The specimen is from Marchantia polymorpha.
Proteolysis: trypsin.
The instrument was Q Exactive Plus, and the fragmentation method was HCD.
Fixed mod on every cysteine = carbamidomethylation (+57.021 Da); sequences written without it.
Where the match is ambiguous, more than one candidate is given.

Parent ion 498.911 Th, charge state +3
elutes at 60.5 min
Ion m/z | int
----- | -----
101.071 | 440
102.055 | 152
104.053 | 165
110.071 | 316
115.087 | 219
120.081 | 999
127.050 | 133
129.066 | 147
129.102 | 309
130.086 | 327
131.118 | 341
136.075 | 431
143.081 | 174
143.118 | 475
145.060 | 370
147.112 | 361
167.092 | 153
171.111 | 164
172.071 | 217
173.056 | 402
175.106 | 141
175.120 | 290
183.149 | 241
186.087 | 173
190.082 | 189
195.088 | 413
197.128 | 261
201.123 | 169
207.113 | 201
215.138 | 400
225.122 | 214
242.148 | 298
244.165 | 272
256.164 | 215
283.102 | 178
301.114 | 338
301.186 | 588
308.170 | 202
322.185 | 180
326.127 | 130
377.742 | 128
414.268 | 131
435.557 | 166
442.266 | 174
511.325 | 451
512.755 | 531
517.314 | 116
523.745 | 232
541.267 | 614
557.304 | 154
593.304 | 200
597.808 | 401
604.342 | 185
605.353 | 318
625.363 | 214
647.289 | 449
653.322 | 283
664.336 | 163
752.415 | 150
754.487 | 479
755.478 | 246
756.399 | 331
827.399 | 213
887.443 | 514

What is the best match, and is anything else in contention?
DGQIGHMMNPIGPK
Estimated probability: 0.99

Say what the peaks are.
101.071 is Q immonium, 104.053 is M immonium, 110.071 is H immonium, 129.102 is y1-H2O, 130.086 is y1-NH3, 145.060 is a2, 147.112 is y1, 173.056 is b2, 244.165 is y2, 256.164 is y5^2, 283.102 is b3-H2O, 301.114 is b3, 301.186 is y3, 308.170 is int. IGH, 326.127 is int. GHM, 414.268 is y4, 511.325 is y5, 512.755 is y9^2, 541.267 is y10^2, 597.808 is y11^2, 625.363 is y6, 653.322 is y12-NH3^2, 756.399 is y7, 887.443 is y8